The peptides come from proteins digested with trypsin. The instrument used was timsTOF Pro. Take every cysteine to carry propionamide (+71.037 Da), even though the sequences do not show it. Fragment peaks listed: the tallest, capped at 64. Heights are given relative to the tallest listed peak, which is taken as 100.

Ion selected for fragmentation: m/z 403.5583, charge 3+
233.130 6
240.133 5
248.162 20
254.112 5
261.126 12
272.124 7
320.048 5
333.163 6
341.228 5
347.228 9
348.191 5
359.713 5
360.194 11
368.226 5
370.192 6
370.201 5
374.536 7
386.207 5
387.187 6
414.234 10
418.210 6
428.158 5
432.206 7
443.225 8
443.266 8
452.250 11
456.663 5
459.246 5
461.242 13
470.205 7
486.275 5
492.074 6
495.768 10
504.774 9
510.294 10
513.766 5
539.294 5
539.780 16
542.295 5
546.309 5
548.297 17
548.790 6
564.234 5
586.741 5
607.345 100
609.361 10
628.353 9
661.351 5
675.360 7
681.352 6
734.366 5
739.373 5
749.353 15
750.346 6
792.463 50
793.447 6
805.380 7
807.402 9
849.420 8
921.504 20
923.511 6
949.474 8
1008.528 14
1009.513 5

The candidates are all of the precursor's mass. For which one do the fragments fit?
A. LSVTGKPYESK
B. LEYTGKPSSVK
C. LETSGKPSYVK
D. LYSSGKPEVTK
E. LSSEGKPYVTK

Answer: E

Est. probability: 0.99
Identified fragments: internal PY-CO 233.130, y2 248.162, internal PY 261.126, y3 347.228, y6-NH3++ 359.713, internal PYV 360.194, y6++ 368.226, y8-H2O++ 452.250, internal PYVT 461.242, y9-H2O++ 495.768, y9++ 504.774, y4 510.294, y10-NH3++ 539.780, y10++ 548.297, y5 607.345, b7-H2O 681.352, y7 792.463, y8 921.504, y9 1008.528